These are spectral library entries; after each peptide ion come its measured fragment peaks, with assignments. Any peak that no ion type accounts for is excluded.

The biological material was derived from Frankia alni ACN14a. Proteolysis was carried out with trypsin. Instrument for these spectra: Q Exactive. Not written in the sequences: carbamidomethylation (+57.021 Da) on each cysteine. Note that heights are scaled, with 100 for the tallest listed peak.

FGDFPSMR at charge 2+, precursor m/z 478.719
70.066	4 Imm-P
120.081	100 Imm-F
158.092	1 y1-NH3
175.119	9 y1
177.102	11 a2
185.092	1 internal-PS
205.097	13 b2
245.626	3 y4²⁺
289.132	1 y2-NH3
320.124	25 b3
393.191	4 y3
472.232	1 y4-H2O
473.218	5 y4-NH3
490.244	37 y4
620.286	1 y5-NH3
637.313	24 y5
752.341	9 y6
809.362	11 y7
Confidence: 0.99

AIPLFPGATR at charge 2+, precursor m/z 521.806
86.097	40 Imm-L/I
120.081	15 Imm-F
157.134	42 a2
175.119	15 y1
183.149	71 internal-IP-CO
185.129	11 b2
211.144	86 internal-IP
251.143	10 y5²⁺
324.677	9 y6²⁺
358.213	18 internal-PLF
404.225	5 y4
429.746	20 y8²⁺
484.252	4 y5-NH3
501.278	100 y5
631.320	3 y6-NH3
648.347	66 y6
761.431	19 y7
858.485	32 y8
Confidence: 0.99

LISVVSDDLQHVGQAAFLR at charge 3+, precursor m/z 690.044
159.113	23 internal-SV-CO
175.119	22 y1
187.108	21 internal-SV
199.181	100 a2
227.176	33 b2
296.197	23 b3-H2O
314.208	13 b3
318.094	10 internal-SDD
499.780	11 y9²⁺
762.424	95 y7
778.896	32 y14²⁺
828.430	32 y15²⁺
861.496	38 y8
921.479	43 y17²⁺
998.553	51 y9
1126.615	19 y10
Confidence: 0.99

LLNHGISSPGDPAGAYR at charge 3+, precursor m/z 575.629
136.076	5 Imm-Y
141.102	9 internal-PA-CO
155.082	7 internal-PG
169.097	8 internal-PA
175.119	16 y1
199.180	5 a2
226.119	5 internal-PAG
270.109	49 internal-PGD
297.156	6 internal-PAGA
317.669	50 y6²⁺
357.138	5 internal-SPGD
450.282	6 a4
452.219	14 y9²⁺
466.241	39 y4
478.281	5 b4
535.300	15 b5
537.278	38 y5
620.389	6 a6
634.331	100 y6
648.384	17 b6
717.408	7 b7-H2O
735.419	7 b7
749.356	6 y7
804.437	16 b8-H2O
806.379	14 y8
822.450	11 b8
903.433	7 y9
1091.549	12 b11
Confidence: 0.99

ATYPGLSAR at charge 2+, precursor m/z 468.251
70.066	18 Imm-P
86.097	16 Imm-L/I
136.076	100 Imm-Y
145.097	8 a2
155.081	10 b2-H2O
158.093	5 y1-NH3
173.092	9 b2
175.119	18 y1
300.677	53 y6²⁺
318.145	8 b3-H2O
333.188	5 y3
382.210	5 y7²⁺
446.274	3 y4
503.295	20 y5
600.347	68 y6
763.410	7 y7
Confidence: 0.99

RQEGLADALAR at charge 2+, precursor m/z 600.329
84.045	9 Imm-E-H2O
86.097	46 Imm-L/I
112.088	20 Imm-R-NH3
157.109	23 y1-H2O
158.092	19 y1-NH3
175.119	90 y1
229.131	16 y2-NH3
414.209	15 b3
430.278	83 y4
591.816	100 parent-NH3²⁺
753.346	13 b7-NH3
770.380	68 b7
786.447	19 y8
841.421	18 b8
1025.538	19 b10
1026.522	12 y10-NH3
1043.557	18 y10
Confidence: 0.99